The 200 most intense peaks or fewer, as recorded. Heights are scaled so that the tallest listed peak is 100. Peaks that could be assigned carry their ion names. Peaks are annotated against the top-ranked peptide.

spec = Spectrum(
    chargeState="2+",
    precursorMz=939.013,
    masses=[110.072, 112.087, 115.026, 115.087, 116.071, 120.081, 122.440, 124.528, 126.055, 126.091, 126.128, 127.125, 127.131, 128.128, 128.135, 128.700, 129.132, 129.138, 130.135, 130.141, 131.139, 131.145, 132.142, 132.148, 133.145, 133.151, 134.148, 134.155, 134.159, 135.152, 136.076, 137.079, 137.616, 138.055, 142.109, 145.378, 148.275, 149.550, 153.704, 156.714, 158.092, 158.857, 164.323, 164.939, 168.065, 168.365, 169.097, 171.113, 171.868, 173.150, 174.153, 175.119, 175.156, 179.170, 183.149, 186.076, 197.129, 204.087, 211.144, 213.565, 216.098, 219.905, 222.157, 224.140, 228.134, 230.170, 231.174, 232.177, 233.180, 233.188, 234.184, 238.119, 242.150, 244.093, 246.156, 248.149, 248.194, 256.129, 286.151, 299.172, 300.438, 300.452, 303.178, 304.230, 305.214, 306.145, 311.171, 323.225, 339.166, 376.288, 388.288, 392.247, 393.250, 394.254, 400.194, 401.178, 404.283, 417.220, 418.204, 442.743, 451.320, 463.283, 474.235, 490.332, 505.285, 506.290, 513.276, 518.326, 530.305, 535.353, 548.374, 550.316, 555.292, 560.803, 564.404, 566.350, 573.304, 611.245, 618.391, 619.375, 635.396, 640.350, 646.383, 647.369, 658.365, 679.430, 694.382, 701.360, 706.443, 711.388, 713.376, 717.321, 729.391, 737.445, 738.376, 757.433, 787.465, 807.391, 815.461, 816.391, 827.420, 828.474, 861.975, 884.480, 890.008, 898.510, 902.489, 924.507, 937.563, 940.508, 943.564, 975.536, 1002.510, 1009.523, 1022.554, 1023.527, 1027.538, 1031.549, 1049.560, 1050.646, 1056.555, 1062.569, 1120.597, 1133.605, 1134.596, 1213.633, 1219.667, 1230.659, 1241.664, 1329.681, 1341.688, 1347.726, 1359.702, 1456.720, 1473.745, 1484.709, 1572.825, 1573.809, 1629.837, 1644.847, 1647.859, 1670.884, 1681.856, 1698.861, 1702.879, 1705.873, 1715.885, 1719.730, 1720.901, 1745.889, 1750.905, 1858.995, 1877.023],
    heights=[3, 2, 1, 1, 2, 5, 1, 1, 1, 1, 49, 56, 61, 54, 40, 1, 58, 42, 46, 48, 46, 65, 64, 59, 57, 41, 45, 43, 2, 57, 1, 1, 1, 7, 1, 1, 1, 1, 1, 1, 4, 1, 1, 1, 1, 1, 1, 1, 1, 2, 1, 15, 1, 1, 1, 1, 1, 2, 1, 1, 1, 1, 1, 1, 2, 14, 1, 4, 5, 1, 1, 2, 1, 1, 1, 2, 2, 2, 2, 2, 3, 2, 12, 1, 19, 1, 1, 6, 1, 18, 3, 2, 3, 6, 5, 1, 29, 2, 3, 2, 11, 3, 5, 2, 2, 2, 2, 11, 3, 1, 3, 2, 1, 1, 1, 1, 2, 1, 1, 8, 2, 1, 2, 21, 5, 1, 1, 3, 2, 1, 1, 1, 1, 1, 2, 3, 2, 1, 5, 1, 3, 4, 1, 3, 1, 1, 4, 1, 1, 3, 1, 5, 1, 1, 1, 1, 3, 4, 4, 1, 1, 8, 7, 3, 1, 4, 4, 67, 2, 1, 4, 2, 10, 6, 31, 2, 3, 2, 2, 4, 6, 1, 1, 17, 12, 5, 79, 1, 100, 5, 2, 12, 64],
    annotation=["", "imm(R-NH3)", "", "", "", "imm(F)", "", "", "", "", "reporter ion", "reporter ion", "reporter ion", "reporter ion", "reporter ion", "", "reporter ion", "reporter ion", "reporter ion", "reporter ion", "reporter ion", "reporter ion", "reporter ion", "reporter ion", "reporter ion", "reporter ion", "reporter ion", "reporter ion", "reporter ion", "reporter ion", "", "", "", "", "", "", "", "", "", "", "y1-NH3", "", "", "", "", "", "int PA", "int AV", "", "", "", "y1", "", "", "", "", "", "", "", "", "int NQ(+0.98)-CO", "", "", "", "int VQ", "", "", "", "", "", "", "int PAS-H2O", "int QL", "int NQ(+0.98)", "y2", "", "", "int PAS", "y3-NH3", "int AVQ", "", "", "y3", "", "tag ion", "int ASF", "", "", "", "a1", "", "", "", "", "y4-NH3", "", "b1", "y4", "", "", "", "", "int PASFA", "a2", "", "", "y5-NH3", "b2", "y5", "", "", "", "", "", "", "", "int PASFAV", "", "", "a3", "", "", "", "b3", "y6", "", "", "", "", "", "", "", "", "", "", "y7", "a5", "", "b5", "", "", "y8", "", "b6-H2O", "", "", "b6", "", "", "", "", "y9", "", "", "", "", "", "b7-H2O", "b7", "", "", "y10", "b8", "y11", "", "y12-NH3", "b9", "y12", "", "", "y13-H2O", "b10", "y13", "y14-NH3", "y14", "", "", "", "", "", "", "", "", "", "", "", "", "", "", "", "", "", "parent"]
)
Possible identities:
1) (+304.21)-VNQ(+0.98)PASFAVQLNGAR, probability 99%
Mods: a TMTpro tag on the N-terminus and deamidation on Q3; Elemental formula: C76[13C]7H134N22[15N]2O25; Intensity explained: 76%; Backbone bonds with an ion: 14 of 14; Protein's organism: Homo sapiens; Residues the ladder does not order: none

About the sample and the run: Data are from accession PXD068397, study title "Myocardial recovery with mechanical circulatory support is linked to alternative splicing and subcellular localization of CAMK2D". Sample origin: Homo sapiens. Proteolysis: trypsin. Recorded on Q Exactive HF-X. Fragment m/z values are singly charged equivalents where a charge could be assigned, and as recorded otherwise.